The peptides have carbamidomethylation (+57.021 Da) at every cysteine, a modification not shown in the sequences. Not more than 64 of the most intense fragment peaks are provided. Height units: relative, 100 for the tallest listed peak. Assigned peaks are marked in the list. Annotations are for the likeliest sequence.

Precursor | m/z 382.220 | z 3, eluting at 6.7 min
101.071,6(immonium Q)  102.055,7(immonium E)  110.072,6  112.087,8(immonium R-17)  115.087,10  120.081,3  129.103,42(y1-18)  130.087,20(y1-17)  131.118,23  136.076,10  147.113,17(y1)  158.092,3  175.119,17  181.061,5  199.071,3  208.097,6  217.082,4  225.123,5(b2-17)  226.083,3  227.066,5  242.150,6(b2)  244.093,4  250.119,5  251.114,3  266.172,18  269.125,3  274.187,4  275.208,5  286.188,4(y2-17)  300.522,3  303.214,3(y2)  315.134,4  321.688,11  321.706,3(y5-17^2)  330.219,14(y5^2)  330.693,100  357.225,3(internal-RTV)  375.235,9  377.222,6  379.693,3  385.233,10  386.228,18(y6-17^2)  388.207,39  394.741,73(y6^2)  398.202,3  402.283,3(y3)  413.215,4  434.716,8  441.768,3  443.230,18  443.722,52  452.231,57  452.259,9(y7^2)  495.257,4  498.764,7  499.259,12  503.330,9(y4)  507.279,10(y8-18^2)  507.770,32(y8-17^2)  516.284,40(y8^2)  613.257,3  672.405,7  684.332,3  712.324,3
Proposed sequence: LQDERTVRK
Conf.: 0.99
Not ruled out: none found
PTMs: none; Formula: C47H85N17O16; Bonds covered: 8 of 8; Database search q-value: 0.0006

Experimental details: Origin (species): Mus musculus. Protein digestion was performed with trypsin. These are HCD spectra.